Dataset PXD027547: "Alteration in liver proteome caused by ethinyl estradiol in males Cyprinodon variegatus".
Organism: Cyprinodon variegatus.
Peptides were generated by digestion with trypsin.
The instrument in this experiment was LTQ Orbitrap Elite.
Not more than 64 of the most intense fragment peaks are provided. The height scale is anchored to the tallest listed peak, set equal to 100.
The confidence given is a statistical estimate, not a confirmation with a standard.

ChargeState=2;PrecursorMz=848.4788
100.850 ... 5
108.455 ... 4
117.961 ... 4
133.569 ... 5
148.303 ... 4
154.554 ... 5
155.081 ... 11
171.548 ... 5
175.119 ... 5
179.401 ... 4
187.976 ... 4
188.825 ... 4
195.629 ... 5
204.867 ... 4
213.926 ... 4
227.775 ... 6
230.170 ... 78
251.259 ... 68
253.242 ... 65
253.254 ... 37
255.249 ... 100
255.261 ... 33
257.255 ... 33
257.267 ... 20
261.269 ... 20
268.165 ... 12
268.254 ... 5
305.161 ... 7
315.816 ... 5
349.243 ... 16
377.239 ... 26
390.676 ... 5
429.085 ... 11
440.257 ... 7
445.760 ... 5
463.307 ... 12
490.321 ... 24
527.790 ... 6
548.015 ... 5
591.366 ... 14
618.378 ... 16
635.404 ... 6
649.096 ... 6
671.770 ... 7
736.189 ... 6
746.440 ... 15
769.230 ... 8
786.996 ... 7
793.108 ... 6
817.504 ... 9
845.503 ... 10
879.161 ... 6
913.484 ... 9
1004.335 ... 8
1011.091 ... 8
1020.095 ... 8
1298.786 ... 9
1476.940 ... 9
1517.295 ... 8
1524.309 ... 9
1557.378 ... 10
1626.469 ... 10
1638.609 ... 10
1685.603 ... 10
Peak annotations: cleaved tag at 230.17; a(1) at 349.24; b(1) at 377.24; y(2) at 463.31; b(2) at 490.32; y(3) at 591.37; b(3) at 618.38; b(4) at 746.44; b(5) at 845.50
Match: [+229.1629]-FLQQVMEQSK[+229.1629] - 90%
Modified residues: a TMT 6/10/11-plex tag on the N-terminus and a TMT 6/10/11-plex tag on K10
Formula: C70[13C]8H128N16[15N]2O21S
Share of listed intensity explained: 23%
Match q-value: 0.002
Source protein: Antifreeze protein type IV (A0A3Q2EI03)
Location: 139-148
Neutral mass: 1694.943 Da
Order not fixed by the main ion series: M6-E7, S9-K10